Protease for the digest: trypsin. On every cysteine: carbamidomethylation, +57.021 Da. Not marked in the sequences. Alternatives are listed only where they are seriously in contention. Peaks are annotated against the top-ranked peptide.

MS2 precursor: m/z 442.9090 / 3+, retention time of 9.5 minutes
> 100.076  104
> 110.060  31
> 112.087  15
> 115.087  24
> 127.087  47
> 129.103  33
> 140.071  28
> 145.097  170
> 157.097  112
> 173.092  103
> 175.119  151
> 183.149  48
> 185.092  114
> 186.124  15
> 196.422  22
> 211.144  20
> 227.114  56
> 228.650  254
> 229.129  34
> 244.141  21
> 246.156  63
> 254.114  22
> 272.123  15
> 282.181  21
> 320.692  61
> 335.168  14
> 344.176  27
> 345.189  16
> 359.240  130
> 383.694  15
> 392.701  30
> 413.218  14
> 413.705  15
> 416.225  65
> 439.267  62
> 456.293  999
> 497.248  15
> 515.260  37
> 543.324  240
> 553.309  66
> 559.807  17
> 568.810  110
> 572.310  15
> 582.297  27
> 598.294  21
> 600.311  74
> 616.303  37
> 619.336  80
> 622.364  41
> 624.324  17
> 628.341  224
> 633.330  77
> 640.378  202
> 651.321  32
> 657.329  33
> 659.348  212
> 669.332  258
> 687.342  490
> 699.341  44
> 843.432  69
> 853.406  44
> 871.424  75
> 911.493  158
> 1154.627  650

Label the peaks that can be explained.
| m/z | ion |
|---|---|
| 112.087 | Imm-R-NH3 |
| 145.097 | a2 |
| 157.097 | internal PS-CO |
| 173.092 | b2 |
| 175.119 | y1 |
| 183.149 | internal PL-CO |
| 185.092 | internal PS |
| 211.144 | internal PL |
| 228.650 | y4++ |
| 229.129 | y2-NH3 |
| 244.141 | internal SR |
| 246.156 | y2 |
| 254.114 | internal PSS-H2O |
| 272.123 | internal PSS |
| 282.181 | internal PLA |
| 320.692 | y6++ |
| 335.168 | b7-H2O++ |
| 344.176 | b7++ |
| 345.189 | internal TSR |
| 359.240 | y3 |
| 383.694 | b8-H2O++ |
| 392.701 | b8++ |
| 416.225 | b4 |
| 439.267 | y4-NH3 |
| 456.293 | y4 |
| 543.324 | y5 |
| 568.810 | y11-H2O++ |
| 582.297 | b6-H2O |
| 600.311 | b6 |
| 619.336 | y12-H2O++ |
| 622.364 | y6-H2O |
| 628.341 | y12++ |
| 640.378 | y6 |
| 659.348 | a7 |
| 669.332 | b7-H2O |
| 687.342 | b7 |
| 843.432 | a9 |
| 871.424 | b9 |
| 911.493 | y9 |
| 1154.627 | y11 |

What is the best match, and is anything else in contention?
ATSRPSSPSPLAR - 99%

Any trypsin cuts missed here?
No missed sites.